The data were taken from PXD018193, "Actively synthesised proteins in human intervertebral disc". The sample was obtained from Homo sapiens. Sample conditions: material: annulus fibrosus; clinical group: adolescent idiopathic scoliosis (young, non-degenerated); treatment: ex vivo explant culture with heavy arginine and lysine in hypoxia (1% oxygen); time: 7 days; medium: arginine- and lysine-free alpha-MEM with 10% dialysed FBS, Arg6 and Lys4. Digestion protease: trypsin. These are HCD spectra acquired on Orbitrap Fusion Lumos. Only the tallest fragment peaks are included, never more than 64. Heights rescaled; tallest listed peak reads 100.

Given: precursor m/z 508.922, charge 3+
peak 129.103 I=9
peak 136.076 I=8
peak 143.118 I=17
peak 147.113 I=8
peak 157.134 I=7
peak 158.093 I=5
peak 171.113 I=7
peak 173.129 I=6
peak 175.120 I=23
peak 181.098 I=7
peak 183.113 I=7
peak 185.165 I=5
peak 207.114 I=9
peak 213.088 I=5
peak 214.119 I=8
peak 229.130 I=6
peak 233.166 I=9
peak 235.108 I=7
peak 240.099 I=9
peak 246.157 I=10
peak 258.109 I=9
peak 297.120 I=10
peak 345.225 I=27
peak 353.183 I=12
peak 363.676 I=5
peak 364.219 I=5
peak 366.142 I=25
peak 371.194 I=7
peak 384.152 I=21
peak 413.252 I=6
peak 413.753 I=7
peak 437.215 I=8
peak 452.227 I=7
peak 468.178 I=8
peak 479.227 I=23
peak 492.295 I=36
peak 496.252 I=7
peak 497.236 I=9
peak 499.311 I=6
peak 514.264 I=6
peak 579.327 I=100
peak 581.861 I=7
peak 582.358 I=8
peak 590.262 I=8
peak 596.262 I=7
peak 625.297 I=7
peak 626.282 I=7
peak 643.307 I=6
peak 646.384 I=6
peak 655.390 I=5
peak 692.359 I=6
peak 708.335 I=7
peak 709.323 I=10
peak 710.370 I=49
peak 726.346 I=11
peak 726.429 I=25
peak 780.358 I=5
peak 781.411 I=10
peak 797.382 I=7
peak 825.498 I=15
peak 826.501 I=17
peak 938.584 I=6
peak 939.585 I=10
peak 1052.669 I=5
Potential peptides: {"[Carbamidomethyl]-QQSLETAMSFVAR": "likely, 65%"}
Observed mass: 1523.744 Da
Ions assigned: internal VA-28 = 143.118, a1 = 158.093, internal VA = 171.113, y1 = 175.120, internal SF-28 = 207.114, y2-17 = 229.130, internal SF = 235.108, y2 = 246.157, b2-17 = 297.120, y3 = 345.225, b3-17 = 384.152, y4 = 492.295, b4-18 = 496.252, b4-17 = 497.236, b4 = 514.264, y5 = 579.327, b5-18 = 625.297, b5-17 = 626.282, b5 = 643.307, y6-18 = 692.359, y6 = 710.370, b6-18 = 726.346, y7 = 781.411, b7-18 = 797.382